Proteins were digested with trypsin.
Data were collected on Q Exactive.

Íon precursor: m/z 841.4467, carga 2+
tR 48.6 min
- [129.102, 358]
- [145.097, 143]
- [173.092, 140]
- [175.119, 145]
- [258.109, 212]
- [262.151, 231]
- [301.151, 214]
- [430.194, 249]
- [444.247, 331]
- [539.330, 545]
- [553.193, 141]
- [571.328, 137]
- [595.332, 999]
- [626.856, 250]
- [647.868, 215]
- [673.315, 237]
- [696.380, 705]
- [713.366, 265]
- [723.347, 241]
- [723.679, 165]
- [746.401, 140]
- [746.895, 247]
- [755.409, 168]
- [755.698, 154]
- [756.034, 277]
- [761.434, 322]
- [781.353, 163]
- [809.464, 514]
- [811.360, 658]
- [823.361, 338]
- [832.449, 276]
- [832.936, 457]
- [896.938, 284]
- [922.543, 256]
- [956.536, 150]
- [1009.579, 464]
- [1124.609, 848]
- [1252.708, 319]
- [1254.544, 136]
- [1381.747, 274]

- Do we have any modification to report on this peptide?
  Negative.

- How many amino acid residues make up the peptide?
  Number of residues: 15.

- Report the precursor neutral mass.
  1680.879 Da, from (m/z − 1.00728) × 2.

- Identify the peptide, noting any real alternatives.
  TAQEKDSLITPHVSR
Estimated probability: 99%

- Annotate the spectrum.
  175.12 y1, 262.15 y2, 595.33 y5, 696.38 y6, 809.46 y7, 922.54 y8, 1009.58 y9, 1124.61 y10, 1252.71 y11, 626.86 y11++, 1381.75 y12, 755.41 y13++, 173.09 b2, 301.15 b3, 430.19 b4, 673.32 b6, 746.40 y13-H2O++, 746.90 y13-NH3++, 145.10 a2, 832.45 parent-H2O++, 832.94 parent-NH3++, 258.11 int(QE), 444.25 int(KDSL)

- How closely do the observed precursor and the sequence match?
  Calculation gives m/z 841.4470, hence an error of -0.4 ppm.

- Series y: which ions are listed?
  y1, y2, y5, y6, y7, y8, y9, y10, y11, y12 and y13.

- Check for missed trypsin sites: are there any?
  Cleavage did not occur after K5; the total is 1.